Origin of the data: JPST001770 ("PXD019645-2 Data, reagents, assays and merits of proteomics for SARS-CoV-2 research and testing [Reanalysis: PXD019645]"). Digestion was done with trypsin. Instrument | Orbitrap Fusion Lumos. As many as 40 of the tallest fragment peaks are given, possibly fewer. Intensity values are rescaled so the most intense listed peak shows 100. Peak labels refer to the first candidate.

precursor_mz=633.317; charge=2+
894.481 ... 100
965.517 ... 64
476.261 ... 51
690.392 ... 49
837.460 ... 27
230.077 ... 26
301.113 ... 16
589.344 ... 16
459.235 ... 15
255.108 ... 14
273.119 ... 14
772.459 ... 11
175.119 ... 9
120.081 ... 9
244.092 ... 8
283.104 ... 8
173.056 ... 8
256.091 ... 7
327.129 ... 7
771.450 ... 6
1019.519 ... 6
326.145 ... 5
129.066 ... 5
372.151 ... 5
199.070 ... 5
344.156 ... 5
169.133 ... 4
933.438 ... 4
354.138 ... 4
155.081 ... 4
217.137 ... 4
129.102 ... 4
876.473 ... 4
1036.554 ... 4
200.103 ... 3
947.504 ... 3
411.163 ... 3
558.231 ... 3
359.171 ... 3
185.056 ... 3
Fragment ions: [(175.119, "y1"), (476.261, "y4"), (589.344, "y5"), (690.392, "y6"), (837.460, "y7"), (894.481, "y8"), (965.517, "y9"), (1036.554, "y10"), (173.056, "b2"), (230.077, "b3"), (301.113, "b4"), (372.151, "b5"), (459.235, "y4-NH3"), (876.473, "y8-H2O"), (947.504, "y9-H2O"), (1019.519, "y10-NH3"), (283.104, "b4-H2O"), (354.138, "b5-H2O"), (411.163, "b6-H2O"), (558.231, "b7-H2O"), (273.119, "a4"), (344.156, "a5"), (129.066, "internal GA"), (155.081, "internal PG"), (200.103, "internal GAA"), (244.092, "internal DGA"), (120.081, "imm(F)")]
Peptide candidates: {"GDGAAGFTLPGFR": 0.99}
Formula: C57H84N16O17
Monoisotopic mass: 1264.6200 Da
Share of listed intensity explained: 86%
Bonds covered: 9 of 12
Stretches of unproven order: G1-D2, P10-F12